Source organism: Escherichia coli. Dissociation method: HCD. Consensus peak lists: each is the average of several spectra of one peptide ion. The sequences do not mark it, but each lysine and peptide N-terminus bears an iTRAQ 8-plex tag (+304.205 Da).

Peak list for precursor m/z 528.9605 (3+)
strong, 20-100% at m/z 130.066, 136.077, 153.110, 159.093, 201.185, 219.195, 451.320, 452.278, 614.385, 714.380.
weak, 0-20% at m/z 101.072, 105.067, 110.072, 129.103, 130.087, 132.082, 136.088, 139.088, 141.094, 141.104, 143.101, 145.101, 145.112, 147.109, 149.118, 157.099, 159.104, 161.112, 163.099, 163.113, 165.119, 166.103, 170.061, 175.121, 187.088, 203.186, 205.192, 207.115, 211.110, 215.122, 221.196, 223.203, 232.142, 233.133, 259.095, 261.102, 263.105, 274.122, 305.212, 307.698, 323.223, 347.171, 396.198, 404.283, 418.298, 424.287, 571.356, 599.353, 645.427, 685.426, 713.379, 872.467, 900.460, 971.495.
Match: FFDWAYK (confidence 99%)
PTMs: only the fixed ones | Calculated mass: 1583.8598 Da | Backbone bonds with an ion: 5 of 6 | Organism: Escherichia coli
Ions assigned:
136.08  Y immonium
159.09  W immonium
263.11  internal-FD
305.21  intact tag
307.70  y2 2+
424.29  a1
451.32  y1
571.36  a2
599.35  b2
614.39  y2
685.43  y3
714.38  b3
872.47  a4
900.46  b4
971.50  b5